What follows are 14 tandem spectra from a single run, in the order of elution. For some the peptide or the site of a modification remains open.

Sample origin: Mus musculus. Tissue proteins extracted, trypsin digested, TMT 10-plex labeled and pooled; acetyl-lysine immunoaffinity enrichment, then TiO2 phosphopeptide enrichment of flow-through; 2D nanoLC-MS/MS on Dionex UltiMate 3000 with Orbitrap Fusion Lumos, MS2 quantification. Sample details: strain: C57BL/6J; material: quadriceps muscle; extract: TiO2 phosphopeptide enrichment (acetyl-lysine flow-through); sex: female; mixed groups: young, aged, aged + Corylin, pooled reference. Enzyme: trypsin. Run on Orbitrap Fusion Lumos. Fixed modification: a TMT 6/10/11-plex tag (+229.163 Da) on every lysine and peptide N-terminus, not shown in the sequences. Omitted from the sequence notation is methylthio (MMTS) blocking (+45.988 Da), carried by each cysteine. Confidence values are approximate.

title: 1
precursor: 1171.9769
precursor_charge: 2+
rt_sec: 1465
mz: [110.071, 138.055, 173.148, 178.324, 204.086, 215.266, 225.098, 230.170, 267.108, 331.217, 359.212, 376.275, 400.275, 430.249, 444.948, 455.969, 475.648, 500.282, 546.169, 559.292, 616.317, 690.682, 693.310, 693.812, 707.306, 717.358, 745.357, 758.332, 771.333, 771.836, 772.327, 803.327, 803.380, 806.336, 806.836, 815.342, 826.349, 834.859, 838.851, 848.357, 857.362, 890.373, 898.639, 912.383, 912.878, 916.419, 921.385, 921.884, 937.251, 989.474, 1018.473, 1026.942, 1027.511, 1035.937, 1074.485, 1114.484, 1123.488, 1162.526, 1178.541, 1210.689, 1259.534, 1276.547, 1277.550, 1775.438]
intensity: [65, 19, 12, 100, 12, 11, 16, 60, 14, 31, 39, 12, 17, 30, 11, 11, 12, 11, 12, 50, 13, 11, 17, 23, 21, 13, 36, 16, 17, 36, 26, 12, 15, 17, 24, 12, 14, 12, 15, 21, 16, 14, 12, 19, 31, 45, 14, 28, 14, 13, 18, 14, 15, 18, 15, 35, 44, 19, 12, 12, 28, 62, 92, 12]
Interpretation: EAEGEGNTGSDHQS[Phospho]TELDGT
Reliability: possible
Alternatives: EAEGEGNTGSDHQST[Phospho]ELDGT (possible)
Taxon: Mus musculus
Peaks accounted for (first sequence): b(1) +E = 359.212, b(2) +A = 430.249, b(3) +E = 559.292, b(4) +G = 616.317, b(5) +E = 745.357, b(7) +GN = 916.419, b(9) +TG = 1074.485, b(11) +SD = 1276.547, b(12)(2+) +H = 707.306, b(13)(2+) +Q = 771.333, a(1) = 331.217, a(5) = 717.358, Imm-H = 110.071, intact tag = 230.170, b(11) M+1 = 1277.550

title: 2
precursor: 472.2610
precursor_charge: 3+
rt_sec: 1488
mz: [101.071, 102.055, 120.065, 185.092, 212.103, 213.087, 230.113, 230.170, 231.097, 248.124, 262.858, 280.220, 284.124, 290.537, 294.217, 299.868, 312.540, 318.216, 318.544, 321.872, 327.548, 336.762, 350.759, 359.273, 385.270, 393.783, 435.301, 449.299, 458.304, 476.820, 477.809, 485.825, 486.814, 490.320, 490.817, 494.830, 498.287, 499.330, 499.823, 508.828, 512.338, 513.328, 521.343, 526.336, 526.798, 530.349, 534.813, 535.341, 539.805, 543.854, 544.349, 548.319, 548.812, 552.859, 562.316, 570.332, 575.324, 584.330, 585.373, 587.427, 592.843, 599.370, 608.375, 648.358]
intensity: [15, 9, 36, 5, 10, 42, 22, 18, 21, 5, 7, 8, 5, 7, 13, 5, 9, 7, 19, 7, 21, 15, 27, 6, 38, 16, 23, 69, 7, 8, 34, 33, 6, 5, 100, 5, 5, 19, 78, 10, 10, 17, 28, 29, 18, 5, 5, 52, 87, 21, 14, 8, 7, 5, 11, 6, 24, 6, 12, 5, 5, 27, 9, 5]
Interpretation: KIS[Phospho]QTAQT
Reliability: confident
Modified residues: phosphorylation on S3 | Error: -1.6 ppm | Intensity explained: 47% | Bonds covered: 6 of 7 | Taxon: Mus musculus
Peaks accounted for: y(1) +T = 120.065, y(2) +Q = 248.124, b(1) +K = 587.427, b(1)(2+) = 294.217, b(2)(2+) +I = 350.759, b(4)(2+) +S[Phospho]Q = 498.287, b(5)(2+) +T = 548.812, b(6)(2+) +A = 584.330, b(7)(2+) +Q = 648.358, y(1)-18 = 102.055, y(2)-18 = 230.113, y(2)-17 = 231.097, b(3)-98(2+) = 385.270, b(4)-98(2+) = 449.299, b(5)-98(2+) = 499.823, b(5)-18(2+) = 539.805, b(6)-98(2+) = 535.341, b(6)-18(2+) = 575.324, b(7)-98(2+) = 599.370, Imm-Q = 101.071, intact tag = 230.170

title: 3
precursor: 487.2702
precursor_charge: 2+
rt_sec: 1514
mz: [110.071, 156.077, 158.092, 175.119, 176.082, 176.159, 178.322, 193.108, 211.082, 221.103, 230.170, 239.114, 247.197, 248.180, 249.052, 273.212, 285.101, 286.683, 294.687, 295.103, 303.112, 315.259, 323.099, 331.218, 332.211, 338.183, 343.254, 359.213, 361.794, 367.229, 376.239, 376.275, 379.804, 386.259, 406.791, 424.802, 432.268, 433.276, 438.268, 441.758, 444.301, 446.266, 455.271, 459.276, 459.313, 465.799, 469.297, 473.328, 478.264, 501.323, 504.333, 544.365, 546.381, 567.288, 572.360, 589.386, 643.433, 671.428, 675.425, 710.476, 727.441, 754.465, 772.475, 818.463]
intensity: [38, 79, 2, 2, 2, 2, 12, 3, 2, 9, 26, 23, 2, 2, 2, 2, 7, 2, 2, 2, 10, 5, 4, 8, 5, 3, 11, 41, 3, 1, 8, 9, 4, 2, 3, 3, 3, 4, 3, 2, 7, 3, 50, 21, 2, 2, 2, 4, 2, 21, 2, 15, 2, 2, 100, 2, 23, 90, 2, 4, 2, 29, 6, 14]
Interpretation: LTGAVM[Oxidation]H
Reliability: confident
Modified residues: oxidation on M6 | Error: -0.7 ppm | Intensity explained: 74% | Bonds covered: 6 of 6
Peaks accounted for: y(1) +H = 156.077, y(2) +M[Oxidation] = 303.112, b(1) +L = 343.254, b(2) +T = 444.301, b(3) +G = 501.323, b(4) +A = 572.360, b(5) +V = 671.428, b(6) +M[Oxidation] = 818.463, y(2)-64 = 239.114, y(2)-18 = 285.101, y(3)-64 = 338.183, y(6)-64 = 567.288, b(6)-64 = 754.465, a(1) = 315.259, a(3) = 473.328, a(4) = 544.365, a(5) = 643.433, parent-64(2+) = 455.271, parent-18(2+) = 478.264, Imm-H = 110.071, intact tag = 230.170

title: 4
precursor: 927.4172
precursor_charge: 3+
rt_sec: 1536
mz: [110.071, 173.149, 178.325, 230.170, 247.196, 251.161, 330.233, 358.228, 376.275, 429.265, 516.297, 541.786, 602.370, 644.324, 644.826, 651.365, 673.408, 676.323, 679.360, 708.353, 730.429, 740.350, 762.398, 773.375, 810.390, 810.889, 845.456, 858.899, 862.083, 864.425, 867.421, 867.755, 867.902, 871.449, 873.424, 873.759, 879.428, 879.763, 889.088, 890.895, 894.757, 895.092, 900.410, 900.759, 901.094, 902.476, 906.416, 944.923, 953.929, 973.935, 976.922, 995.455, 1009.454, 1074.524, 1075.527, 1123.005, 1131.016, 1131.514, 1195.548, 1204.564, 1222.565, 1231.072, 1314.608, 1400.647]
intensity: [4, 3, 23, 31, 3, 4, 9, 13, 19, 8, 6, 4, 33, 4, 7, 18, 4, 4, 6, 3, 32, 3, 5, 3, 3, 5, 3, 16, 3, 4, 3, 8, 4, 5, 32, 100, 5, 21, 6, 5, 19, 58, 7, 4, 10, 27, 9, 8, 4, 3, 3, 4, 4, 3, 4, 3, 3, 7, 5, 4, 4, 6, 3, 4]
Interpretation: QASYM[Oxidation]YRHS[Phospho]QEGN[Deamidated]GDGAPEK
Reliability: probable
Modified residues: oxidation on M5, phosphorylation on S9 and deamidation on N13 | Error: -0.6 ppm | Intensity explained: 48% | Bonds covered: 11 of 19 | Taxon: Mus musculus
Peaks accounted for: y(1) +K = 376.275, y(3) +PE = 602.370, y(4) +A = 673.408, y(5) +G = 730.429, y(6) +D = 845.456, y(7) +G = 902.476, y(9) +GN[Deamidated] = 1074.524, b(1) +Q = 358.228, b(2) +A = 429.265, b(3) +S = 516.297, b(4) +Y = 679.360, y(11)-17 = 1314.608, y(12)-98 = 1400.647, b(5)-64 = 762.398, b(9)-98(2+) = 676.323, b(10)-98(2+) = 740.350, b(13)-98(2+) = 890.895, b(15)-98(2+) = 976.922, a(1) = 330.233, a(4) = 651.365, parent-98(3+) = 894.757, Imm-H = 110.071, intact tag = 230.170, parent-98(3+) M+1 = 895.092, y(9) M+1 = 1075.527

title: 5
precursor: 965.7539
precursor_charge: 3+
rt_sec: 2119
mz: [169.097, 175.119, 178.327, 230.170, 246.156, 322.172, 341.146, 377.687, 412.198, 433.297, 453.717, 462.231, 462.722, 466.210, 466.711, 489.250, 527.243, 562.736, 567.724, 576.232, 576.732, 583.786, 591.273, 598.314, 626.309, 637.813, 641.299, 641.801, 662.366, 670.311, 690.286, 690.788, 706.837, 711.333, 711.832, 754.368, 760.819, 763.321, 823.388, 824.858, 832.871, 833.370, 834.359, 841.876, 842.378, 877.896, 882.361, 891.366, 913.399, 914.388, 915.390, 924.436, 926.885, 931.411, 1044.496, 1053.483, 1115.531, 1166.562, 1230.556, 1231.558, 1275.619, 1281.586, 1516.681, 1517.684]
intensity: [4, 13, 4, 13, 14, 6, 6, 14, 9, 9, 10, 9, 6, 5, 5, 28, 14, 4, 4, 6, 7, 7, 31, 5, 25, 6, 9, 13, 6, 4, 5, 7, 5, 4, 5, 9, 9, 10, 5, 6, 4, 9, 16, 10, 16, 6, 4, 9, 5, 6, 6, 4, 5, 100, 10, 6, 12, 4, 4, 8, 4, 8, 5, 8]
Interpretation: GSDHQS[Phospho]TELDGTQDAIPAGDESEAR
Reliability: probable
Modified residues: phosphorylation on S6 | Error: -0.3 ppm | Intensity explained: 79% | Bonds covered: 15 of 24 | Taxon: Mus musculus
Peaks accounted for: y(1) +R = 175.119, y(2) +A = 246.156, y(4) +SE = 462.231, y(5) +E = 591.273, y(7) +GD = 763.321, y(8) +A = 834.359, y(9) +P = 931.411, y(9)(2+) = 466.210, y(10) +I = 1044.496, y(11) +A = 1115.531, y(12) +D = 1230.556, y(15) +GTQ = 1516.681, b(3) +GSD = 489.250, b(4) +H = 626.309, b(5) +Q = 754.368, b(5)(2+) = 377.687, b(8)(2+) +S[Phospho]TE = 576.232, b(10)(2+) +LD = 690.286, y(9)-18 = 913.399, y(9)-17 = 914.388, b(6)-98 = 823.388, b(6)-98(2+) = 412.198, b(7)-98 = 924.436, b(7)-98(2+) = 462.722, b(8)-98 = 1053.483, b(8)-98(2+) = 527.243, b(8)-17(2+) = 567.724, b(9)-98 = 1166.562, b(9)-98(2+) = 583.786, b(10)-98 = 1281.586, b(10)-98(2+) = 641.299, b(14)-98(2+) = 841.876, a(4) = 598.314, int(PA) = 169.097, int(PAGD) = 341.146, intact tag = 230.170, y(9)(2+) M+1 = 466.711, b(8)(2+) M+1 = 576.732, b(10)-98(2+) M+1 = 641.801, b(10)(2+) M+1 = 690.788, b(14)-98(2+) M+1 = 842.378, y(9)-17 M+1 = 915.390, y(15) M+1 = 1517.684

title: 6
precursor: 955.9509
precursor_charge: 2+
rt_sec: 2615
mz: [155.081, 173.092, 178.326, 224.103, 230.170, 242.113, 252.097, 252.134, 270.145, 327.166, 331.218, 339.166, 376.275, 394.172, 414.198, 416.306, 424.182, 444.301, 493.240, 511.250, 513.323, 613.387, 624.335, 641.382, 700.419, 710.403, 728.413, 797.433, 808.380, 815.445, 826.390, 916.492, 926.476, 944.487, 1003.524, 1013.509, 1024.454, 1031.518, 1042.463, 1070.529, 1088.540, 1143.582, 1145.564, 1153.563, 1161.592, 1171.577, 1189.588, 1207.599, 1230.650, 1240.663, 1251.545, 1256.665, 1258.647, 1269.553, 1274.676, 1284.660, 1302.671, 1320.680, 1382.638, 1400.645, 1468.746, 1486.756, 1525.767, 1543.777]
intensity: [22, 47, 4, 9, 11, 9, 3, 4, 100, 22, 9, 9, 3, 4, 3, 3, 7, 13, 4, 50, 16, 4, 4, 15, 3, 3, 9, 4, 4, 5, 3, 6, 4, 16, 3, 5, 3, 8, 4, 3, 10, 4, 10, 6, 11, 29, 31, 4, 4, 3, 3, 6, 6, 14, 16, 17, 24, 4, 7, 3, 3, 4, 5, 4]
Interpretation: TLS[Phospho]QSSESGTLPSGPPG
Reliability: confident
Modified residues: phosphorylation on S3 | Error: -0.0 ppm | Intensity explained: 73% | Bonds covered: 10 of 16 | Taxon: Mus musculus
Peaks accounted for: y(2) +PG = 173.092, y(3) +P = 270.145, y(4) +G = 327.166, y(5) +S = 414.198, y(6) +P = 511.250, y(7) +L = 624.335, b(1) +T = 331.218, b(2) +L = 444.301, b(5) +S[Phospho]QS = 826.390, b(7) +SE = 1042.463, b(11) = 1400.645, y(2)-18 = 155.081, y(3)-18 = 252.134, y(6)-18 = 493.240, b(3)-98 = 513.323, b(4)-98 = 641.382, b(5)-98 = 728.413, b(5)-18 = 808.380, b(6)-98 = 815.445, b(7)-98 = 944.487, b(7)-18 = 1024.454, b(8)-98 = 1031.518, b(9)-98 = 1088.540, b(10)-98 = 1189.588, b(10)-18 = 1269.553, b(11)-98 = 1302.671, b(11)-18 = 1382.638, b(13)-98 = 1486.756, b(14)-98 = 1543.777, a(2) = 416.306, int(PSG-18) = 224.103, int(PSG) = 242.113, int(PSGP) = 339.166, intact tag = 230.170

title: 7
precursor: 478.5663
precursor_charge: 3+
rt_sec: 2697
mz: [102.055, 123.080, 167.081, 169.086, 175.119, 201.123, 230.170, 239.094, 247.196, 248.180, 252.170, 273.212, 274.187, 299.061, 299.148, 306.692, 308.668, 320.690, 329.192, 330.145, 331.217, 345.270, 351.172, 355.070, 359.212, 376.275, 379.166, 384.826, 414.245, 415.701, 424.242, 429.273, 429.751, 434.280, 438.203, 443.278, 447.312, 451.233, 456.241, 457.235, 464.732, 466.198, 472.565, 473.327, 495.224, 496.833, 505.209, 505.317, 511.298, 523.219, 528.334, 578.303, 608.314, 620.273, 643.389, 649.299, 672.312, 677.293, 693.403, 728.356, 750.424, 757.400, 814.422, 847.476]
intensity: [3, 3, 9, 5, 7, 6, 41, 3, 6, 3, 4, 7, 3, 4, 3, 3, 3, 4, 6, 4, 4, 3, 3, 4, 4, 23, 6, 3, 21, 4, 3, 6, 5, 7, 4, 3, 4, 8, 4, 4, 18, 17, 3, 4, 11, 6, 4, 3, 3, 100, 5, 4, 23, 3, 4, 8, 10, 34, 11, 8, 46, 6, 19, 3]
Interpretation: CSGPGLS[Dehydrated]PGM[Oxidation]VR
Reliability: likely
Alternatives: CSGPGLS[Dehydrated]P[Oxidation]GMVR (unlikely)
Taxon: Mus musculus
Peaks accounted for (first sequence): y(1) +R = 175.119, y(2) +V = 274.187, y(7) = 757.400, y(8) +G = 814.422, y(9)(2+) +P = 456.241, b(1) +C = 379.166, b(2) +S = 466.198, b(3) +G = 523.219, b(4) +P = 620.273, b(5) +G = 677.293, y(4)-64 = 414.245, y(5)-64 = 511.298, y(7)-64 = 693.403, y(8)-64 = 750.424, y(9)-64 = 847.476, y(9)-64(2+) = 424.242, b(3)-18 = 505.209, a(1) = 351.172, a(2) = 438.203, a(3) = 495.224, a(5) = 649.299, parent-64(3+) = 457.235, parent-18(3+) = 472.565, intact tag = 230.170

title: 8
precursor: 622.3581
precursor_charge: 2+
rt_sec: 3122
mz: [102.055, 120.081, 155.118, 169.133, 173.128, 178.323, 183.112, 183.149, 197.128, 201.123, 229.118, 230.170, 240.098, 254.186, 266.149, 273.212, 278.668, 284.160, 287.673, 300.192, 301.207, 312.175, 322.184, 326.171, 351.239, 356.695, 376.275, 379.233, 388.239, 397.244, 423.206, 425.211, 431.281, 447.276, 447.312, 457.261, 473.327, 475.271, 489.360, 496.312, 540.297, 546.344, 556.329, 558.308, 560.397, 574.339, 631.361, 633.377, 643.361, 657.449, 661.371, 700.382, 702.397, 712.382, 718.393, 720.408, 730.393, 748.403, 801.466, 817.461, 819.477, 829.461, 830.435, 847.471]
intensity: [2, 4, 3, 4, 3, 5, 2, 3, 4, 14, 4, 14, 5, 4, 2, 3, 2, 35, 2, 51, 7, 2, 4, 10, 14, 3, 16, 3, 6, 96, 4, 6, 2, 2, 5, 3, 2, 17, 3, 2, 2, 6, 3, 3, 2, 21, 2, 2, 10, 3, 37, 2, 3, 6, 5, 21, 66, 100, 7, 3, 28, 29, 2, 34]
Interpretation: ASSVSSVPVS[Dehydrated]I
Reliability: probable
Modified residues: dehydration on S10 | Error: -0.5 ppm | Intensity explained: 81% | Bonds covered: 9 of 10 | Taxon: Mus musculus
Peaks accounted for: y(2) +S[Dehydrated]I = 201.123, y(3) +V = 300.192, y(4) +P = 397.244, y(5) +V = 496.312, b(1) +A = 301.207, b(2) +S = 388.239, b(3) +S = 475.271, b(4) +V = 574.339, b(5) +S = 661.371, b(6) +S = 748.403, b(7) +V = 847.471, y(2)-18 = 183.112, y(4)-18 = 379.233, b(3)-18 = 457.261, b(4)-18 = 556.329, b(5)-18 = 643.361, b(6)-18 = 730.393, b(7)-18 = 829.461, a(1) = 273.212, a(3) = 447.276, a(4) = 546.344, a(5) = 633.377, a(6) = 720.408, a(7) = 819.477, int(VP-28) = 169.133, int(VP) = 197.128, int(PVS[Dehydrated]) = 266.149, int(SVP) = 284.160, intact tag = 230.170

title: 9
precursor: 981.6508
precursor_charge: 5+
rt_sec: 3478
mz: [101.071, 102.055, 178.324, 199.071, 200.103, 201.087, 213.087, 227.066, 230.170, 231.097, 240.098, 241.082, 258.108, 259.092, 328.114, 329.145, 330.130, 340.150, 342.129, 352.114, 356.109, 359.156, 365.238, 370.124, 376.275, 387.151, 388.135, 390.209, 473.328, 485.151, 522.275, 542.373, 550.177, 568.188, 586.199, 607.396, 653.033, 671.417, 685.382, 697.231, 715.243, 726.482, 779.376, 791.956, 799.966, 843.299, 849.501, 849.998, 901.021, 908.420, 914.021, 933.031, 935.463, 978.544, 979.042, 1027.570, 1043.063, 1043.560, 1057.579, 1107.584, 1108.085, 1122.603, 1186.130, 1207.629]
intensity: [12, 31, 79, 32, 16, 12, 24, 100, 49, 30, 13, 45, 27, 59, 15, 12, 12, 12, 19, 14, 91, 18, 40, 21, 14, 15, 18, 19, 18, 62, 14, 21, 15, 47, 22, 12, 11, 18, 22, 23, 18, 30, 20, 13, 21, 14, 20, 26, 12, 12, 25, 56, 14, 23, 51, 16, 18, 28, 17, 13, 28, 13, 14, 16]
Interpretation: M[Oxidation]SDEETEQVEEQYEEEEEAQEEEEVQEEEKPRPK selected as M+3
Reliability: possible
Alternatives: M[Oxidation]SDEETEQVEEQYEEEEEAQ[Deamidated]EEEEVQEEEKPRPK selected as M+2 (unlikely); M[Oxidation]SDEETEQVEEQ[Deamidated]YEEEEEAQEEEEVQEEEKPRPK selected as M+2 (unlikely); M[Oxidation]SDEETEQ[Deamidated]VEEQYEEEEEAQEEEEVQEEEKPRPK selected as M+2 (unlikely)
Taxon: Mus musculus
Peaks accounted for (first sequence): y(1) +K = 376.275, y(2) +P = 473.328, y(4) +PR = 726.482, y(5)(2+) +K = 542.373, y(7)(2+) +EE = 671.417, y(9)(2+) +QE = 799.966, y(10)(2+) +V = 849.501, y(11)(2+) +E = 914.021, y(12)(2+) +E = 978.544, y(13)(2+) +E = 1043.063, y(14)(2+) +E = 1107.584, Imm-Q = 101.071, Imm-E = 102.055, intact tag = 230.170, y(10)(2+) M+1 = 849.998, y(12)(2+) M+1 = 979.042, y(13)(2+) M+1 = 1043.560, y(14)(2+) M+1 = 1108.085

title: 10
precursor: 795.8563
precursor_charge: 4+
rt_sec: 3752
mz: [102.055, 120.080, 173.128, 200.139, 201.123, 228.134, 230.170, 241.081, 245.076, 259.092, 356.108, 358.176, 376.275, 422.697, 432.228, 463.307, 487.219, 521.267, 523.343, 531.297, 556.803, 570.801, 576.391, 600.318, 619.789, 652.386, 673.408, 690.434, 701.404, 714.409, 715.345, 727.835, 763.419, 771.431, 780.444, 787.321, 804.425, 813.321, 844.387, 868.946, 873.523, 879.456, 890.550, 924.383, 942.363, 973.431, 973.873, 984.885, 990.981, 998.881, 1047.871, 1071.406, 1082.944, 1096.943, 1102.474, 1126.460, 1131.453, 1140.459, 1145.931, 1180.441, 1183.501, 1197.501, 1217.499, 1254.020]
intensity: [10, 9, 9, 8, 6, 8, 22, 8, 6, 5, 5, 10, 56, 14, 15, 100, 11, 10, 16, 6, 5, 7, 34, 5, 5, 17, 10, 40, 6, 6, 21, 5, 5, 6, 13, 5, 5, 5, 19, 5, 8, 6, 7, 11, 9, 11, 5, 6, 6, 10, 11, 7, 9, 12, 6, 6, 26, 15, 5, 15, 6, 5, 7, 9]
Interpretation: SDVS[Phospho]DQ[Deamidated]EEDEESERCPVSINLSK
Reliability: probable
Modified residues: phosphorylation on S4 and deamidation on Q6 | Error: +1.0 ppm | Intensity explained: 71% | Bonds covered: 14 of 22 | Taxon: Mus musculus
Peaks accounted for: y(1) +K = 376.275, y(2) +S = 463.307, y(3) +L = 576.391, y(4) +N = 690.434, y(6) +SI = 890.550, y(12)(2+) = 804.425, y(13)(2+) +E = 868.946, y(15)(2+) +DE = 990.981, b(2) +SD = 432.228, b(3) +V = 531.297, b(5) +S[Phospho]D = 813.321, b(6) +Q[Deamidated] = 942.363, b(7) +E = 1071.406, b(15)(2+) = 1047.871, b(17)(2+) +PV = 1145.931, y(4)-17 = 673.408, y(6)-17 = 873.523, b(4)-98 = 600.318, b(5)-98 = 715.345, b(6)-98 = 844.387, b(7)-98 = 973.431, b(8)-98 = 1102.474, b(9)-98 = 1217.499, b(14)-98(2+) = 924.383, b(15)-98(2+) = 998.881, b(17)-98(2+) = 1096.943, b(18)-98(2+) = 1140.459, b(18)-18(2+) = 1180.441, b(20)-98(2+) = 1254.020, int(SI-28) = 173.128, int(IN-28) = 200.139, int(SI) = 201.123, int(IN) = 228.134, int(Q[Deamidated]E-18) = 241.081, int(DQ[Deamidated]) = 245.076, int(Q[Deamidated]E) = 259.092, Imm-E = 102.055, intact tag = 230.170

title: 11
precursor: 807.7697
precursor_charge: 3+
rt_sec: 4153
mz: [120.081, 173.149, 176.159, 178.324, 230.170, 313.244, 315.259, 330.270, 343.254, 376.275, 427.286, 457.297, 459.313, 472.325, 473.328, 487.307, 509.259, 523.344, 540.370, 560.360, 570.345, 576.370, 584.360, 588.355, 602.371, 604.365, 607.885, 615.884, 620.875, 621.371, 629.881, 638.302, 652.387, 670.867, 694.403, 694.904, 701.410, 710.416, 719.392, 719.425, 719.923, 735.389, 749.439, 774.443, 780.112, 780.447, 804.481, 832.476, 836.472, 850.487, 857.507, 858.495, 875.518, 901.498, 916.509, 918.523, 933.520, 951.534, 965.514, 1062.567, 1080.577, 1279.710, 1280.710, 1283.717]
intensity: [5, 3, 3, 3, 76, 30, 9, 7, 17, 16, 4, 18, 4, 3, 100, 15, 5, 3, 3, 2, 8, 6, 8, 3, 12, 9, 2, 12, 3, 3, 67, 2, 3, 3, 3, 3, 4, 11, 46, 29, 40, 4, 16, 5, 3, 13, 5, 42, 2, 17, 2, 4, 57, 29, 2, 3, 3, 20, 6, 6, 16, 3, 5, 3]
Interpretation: LNFDLCKETTFEPK selected as M+3
Reliability: confident
Modified residues: only the fixed ones | Intensity explained: 64% | Bonds covered: 13 of 13 | Taxon: Mus musculus
Peaks accounted for: y(1) +K = 376.275, y(2) +P = 473.328, y(3) +E = 602.371, y(4) +F = 749.439, y(5) +T = 850.487, y(6) +T = 951.534, y(7) +E = 1080.577, y(8)(2+) +K = 719.425, b(1) +L = 343.254, b(2) +N = 457.297, b(3) +F = 604.365, b(4) +D = 719.392, b(5) +L = 832.476, y(3)-18 = 584.360, y(6)-18 = 933.520, y(7)-18 = 1062.567, y(8)-18(2+) = 710.416, a(1) = 315.259, a(3) = 576.370, a(5) = 804.481, int(KE-28) = 459.313, int(KE) = 487.307, int(KET-18) = 570.345, int(KET) = 588.355, Imm-F = 120.081, intact tag = 230.170, y(8)(2+) M+1 = 719.923

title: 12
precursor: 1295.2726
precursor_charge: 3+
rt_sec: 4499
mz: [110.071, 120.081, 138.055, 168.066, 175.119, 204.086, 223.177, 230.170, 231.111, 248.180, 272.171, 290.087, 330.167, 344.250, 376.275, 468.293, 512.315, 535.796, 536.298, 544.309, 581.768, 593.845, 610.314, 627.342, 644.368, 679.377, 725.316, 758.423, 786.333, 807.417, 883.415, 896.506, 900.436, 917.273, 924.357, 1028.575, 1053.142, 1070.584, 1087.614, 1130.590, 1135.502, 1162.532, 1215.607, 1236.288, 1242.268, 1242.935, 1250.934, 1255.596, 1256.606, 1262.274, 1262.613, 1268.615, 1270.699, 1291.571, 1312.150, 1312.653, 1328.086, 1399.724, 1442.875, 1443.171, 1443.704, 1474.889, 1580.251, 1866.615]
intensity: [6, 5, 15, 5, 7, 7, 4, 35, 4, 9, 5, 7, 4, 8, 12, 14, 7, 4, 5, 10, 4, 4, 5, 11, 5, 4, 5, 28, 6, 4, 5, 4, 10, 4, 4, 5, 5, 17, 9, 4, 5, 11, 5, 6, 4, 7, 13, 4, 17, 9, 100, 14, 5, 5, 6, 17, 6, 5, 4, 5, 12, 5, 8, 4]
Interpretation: RGS[Phospho]DASDFDISEIQSVCSDVETVPQTHRPVPR selected as M+1
Reliability: probable
Modified residues: phosphorylation on S3 | Intensity explained: 60% | Bonds covered: 9 of 31 | Taxon: Mus musculus
Peaks accounted for: y(1) +R = 175.119, y(2) +P = 272.171, y(4) +PV = 468.293, y(9) = 1087.614, y(9)(2+) = 544.309, y(10)(2+) +V = 593.845, y(11)(2+) +T = 644.368, y(13)(2+) +VE = 758.423, y(23)(2+) = 1312.150, b(4) = 725.316, y(9)-17 = 1070.584, y(9)-17(2+) = 535.796, y(11)-17 = 1270.699, y(14)-17(2+) = 807.417, b(3)-98 = 512.315, b(4)-98 = 627.342, b(7)-98 = 900.436, b(9)-98 = 1162.532, b(9)-98(2+) = 581.768, b(12)-18(2+) = 786.333, b(19)-98(2+) = 1135.502, parent-98(3+) = 1262.274, int(ISE) = 330.167, Imm-H = 110.071, Imm-F = 120.081, intact tag = 230.170, y(9)-17(2+) M+1 = 536.298, parent-98(3+) M+1 = 1262.613, y(23)(2+) M+1 = 1312.653

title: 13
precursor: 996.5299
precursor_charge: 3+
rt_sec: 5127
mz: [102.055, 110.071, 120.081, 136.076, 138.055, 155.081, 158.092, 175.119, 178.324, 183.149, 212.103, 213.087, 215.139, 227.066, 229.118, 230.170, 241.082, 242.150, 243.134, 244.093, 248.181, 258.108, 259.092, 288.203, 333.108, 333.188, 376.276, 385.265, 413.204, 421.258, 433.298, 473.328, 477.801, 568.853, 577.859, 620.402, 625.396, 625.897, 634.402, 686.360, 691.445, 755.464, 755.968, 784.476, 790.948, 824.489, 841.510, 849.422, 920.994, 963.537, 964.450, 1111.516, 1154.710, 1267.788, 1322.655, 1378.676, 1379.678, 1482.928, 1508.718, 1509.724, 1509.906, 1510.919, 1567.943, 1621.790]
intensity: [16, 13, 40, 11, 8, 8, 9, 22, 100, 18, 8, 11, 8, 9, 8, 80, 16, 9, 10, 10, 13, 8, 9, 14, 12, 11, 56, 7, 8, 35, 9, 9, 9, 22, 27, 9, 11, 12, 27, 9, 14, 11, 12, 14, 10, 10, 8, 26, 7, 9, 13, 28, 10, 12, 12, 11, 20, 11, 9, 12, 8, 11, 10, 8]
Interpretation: INRIDIVTLLEGPIFDYGNIS[Phospho]GTR selected as M+2
Reliability: probable
Modified residues: phosphorylation on S21 | Intensity explained: 49% | Bonds covered: 7 of 23 | Taxon: Mus musculus
Peaks accounted for: y(1) +R = 175.119, y(3) +GT = 333.188, b(5) = 841.510, b(5)(2+) = 421.258, b(6)(2+) +I = 477.801, b(8) +VT = 1154.710, b(8)(2+) = 577.859, b(9) +L = 1267.788, b(9)(2+) = 634.402, b(11)(2+) +LE = 755.464, y(1)-17 = 158.092, y(7)-98 = 686.360, y(8)-98 = 849.422, y(9)-98 = 964.450, y(10)-98 = 1111.516, y(13)-98 = 1378.676, b(5)-17 = 824.489, b(8)-18(2+) = 568.853, b(9)-18(2+) = 625.396, Imm-E = 102.055, Imm-F = 120.081, Imm-Y = 136.076, intact tag = 230.170, b(9)-18(2+) M+1 = 625.897, b(11)(2+) M+1 = 755.968, y(13)-98 M+1 = 1379.678

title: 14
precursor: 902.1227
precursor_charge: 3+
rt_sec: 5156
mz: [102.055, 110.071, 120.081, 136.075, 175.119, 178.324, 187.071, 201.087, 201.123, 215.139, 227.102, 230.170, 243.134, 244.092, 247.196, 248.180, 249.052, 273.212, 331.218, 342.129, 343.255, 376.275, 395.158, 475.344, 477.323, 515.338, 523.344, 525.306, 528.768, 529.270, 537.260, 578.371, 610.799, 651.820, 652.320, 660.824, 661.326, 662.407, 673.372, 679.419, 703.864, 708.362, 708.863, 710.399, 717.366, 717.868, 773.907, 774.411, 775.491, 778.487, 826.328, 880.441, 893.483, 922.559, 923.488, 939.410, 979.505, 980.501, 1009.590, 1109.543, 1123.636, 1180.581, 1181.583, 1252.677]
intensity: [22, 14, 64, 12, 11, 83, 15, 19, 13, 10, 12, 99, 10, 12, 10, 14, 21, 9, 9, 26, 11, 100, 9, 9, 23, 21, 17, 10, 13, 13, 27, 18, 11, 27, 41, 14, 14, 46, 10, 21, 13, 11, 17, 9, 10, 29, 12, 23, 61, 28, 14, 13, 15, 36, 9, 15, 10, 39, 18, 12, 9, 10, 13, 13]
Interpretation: VVW[Dioxidation]SM[Oxidation]VAENLEECIVTTTK
Reliability: unlikely
Peaks accounted for: y(1) +K = 376.275, y(2) +T = 477.323, y(3) +T = 578.371, y(4) +T = 679.419, y(5) +V = 778.487, b(5) = 880.441, b(6) +V = 979.505, Imm-E = 102.055, intact tag = 230.170